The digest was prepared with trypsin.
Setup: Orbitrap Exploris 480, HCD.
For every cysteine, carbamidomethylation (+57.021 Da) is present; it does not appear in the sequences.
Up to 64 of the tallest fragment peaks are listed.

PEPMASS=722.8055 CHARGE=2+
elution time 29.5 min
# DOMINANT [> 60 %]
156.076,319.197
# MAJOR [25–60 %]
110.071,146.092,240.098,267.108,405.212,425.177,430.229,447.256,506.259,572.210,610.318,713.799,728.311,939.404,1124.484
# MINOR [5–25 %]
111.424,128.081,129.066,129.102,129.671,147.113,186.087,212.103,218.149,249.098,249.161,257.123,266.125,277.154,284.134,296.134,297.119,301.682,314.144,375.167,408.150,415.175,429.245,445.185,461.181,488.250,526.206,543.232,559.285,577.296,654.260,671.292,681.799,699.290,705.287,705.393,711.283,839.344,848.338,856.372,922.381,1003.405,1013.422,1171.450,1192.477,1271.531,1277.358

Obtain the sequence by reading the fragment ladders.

The precursor at m/z 722.8055, charge 2+, has a neutral mass of 1443.596 Da.

y ions, from the C-terminus, starting at water plus a proton (19.018):
y1 156.076: +137.058 = H
y2 284.134: +128.058 = Q
y3 415.175: +131.041 = M
y4 543.232: +128.057 = Q
y5 671.292: +128.060 = Q
y6 728.311: +57.019 = G
y7 856.372: +128.061 = Q
y8 1003.405: +147.033 = M(+15.99)
Mass difference, last y ion to MH+: 441.20 = a gap, left open

The b ladder begins at 1.007 (a proton) and is read from the N-terminus:
b2 257.123: +256.116 = maybe Q + Q
b3 314.144: +57.021 = G

b 314.144 plus y 1003.405 differs from the neutral mass plus two protons by 128.06 = Q

These singly charged ions give only part of the sequence: [256.116]GQM(+15.99)QGQQMQH.

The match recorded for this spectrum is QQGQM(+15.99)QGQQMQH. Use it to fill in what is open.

- QQ: calculated 256.117, observed 256.116
Total: 1443.598 Da calculated, 1443.596 Da from the precursor.

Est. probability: 99%
Annotated peaks: y1 +H 156.076; y2 +Q 284.134; y3 +M 415.175; y4 +Q 543.232; y5 +Q 671.292; y6 +G 728.311; y7 +Q 856.372; y8 +M(+15.99) 1003.405; b2 +QQ 257.123; b3 +G 314.144; y2-18 266.125; y2-17 267.108; y4-17 526.206; y5-17 654.260; y6-17 711.283; y7-17 839.344; y8-64 939.404; y10-64 1124.484; y10-17 1171.450; b2-17 240.098; b3-18 296.134; b3-17 297.119; b4-17 425.177; b5-17 572.210; b6-18 699.290; b11-18 1271.531; parent-18^2+ 713.799; internal QG 186.087; internal GQQM 445.185; internal QGQM(+15.99) 461.181; immonium H 110.071